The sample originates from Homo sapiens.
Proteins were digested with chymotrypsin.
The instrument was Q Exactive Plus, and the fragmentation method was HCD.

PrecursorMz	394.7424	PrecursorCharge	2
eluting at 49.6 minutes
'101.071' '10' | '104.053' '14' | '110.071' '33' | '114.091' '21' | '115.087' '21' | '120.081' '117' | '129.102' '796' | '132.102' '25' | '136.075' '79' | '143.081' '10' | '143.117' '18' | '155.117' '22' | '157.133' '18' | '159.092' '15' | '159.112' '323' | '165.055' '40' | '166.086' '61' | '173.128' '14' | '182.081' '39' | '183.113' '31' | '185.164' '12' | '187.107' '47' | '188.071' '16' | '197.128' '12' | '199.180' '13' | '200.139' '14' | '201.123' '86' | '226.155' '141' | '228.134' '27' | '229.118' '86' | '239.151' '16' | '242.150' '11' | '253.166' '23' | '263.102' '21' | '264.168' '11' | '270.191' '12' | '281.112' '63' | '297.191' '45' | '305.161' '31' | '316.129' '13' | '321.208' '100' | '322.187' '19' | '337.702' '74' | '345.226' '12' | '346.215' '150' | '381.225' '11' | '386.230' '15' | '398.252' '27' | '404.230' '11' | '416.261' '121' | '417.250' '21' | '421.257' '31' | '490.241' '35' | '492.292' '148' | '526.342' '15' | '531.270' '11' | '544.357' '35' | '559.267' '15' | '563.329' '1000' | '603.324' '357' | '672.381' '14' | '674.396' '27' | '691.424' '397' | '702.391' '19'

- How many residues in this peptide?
  The peptide has 7 residues.

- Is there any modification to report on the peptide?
  No, none.

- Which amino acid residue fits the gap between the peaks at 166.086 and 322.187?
  Observed difference: 156.101. Matching residue: arginine (R). Residue mass: 156.101.

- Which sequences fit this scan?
  PKAAVRF (99%)

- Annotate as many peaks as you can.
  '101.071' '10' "none" | '104.053' '14' "none" | '110.071' '33' "none" | '114.091' '21' "none" | '115.087' '21' "int AA-CO" | '120.081' '117' "imm(F)" | '129.102' '796' "none" | '132.102' '25' "none" | '136.075' '79' "none" | '143.081' '10' "int AA" | '143.117' '18' "none" | '155.117' '22' "none" | '157.133' '18' "none" | '159.092' '15' "none" | '159.112' '323' "none" | '165.055' '40' "none" | '166.086' '61' "y1" | '173.128' '14' "none" | '182.081' '39' "none" | '183.113' '31' "none" | '185.164' '12' "none" | '187.107' '47' "none" | '188.071' '16' "none" | '197.128' '12' "none" | '199.180' '13' "none" | '200.139' '14' "int KA" | '201.123' '86' "none" | '226.155' '141' "b2" | '228.134' '27' "none" | '229.118' '86' "none" | '239.151' '16' "none" | '242.150' '11' "int AAV" | '253.166' '23' "none" | '263.102' '21' "none" | '264.168' '11' "none" | '270.191' '12' "none" | '281.112' '63' "none" | '297.191' '45' "b3" | '305.161' '31' "y2-NH3" | '316.129' '13' "none" | '321.208' '100' "none" | '322.187' '19' "y2" | '337.702' '74' "y6-NH3++" | '345.226' '12' "none" | '346.215' '150' "y6++" | '381.225' '11' "none" | '386.230' '15' "precursor-NH3++" | '398.252' '27' "int AAVR" | '404.230' '11' "y3-NH3" | '416.261' '121' "none" | '417.250' '21' "none" | '421.257' '31' "y3" | '490.241' '35' "none" | '492.292' '148' "y4" | '526.342' '15' "none" | '531.270' '11' "none" | '544.357' '35' "none" | '559.267' '15' "none" | '563.329' '1000' "y5" | '603.324' '357' "none" | '672.381' '14' "none" | '674.396' '27' "y6-NH3" | '691.424' '397' "y6" | '702.391' '19' "none"

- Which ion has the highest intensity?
  The signal at m/z 563.329 is annotated y5: the last 5 residues (AAVRF), charge 1+.

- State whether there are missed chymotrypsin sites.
  No.

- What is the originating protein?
  Tricarboxylate transport protein, mitochondrial (SLC25A1, P53007), residues 96 to 102.

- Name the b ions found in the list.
  b2 and b3.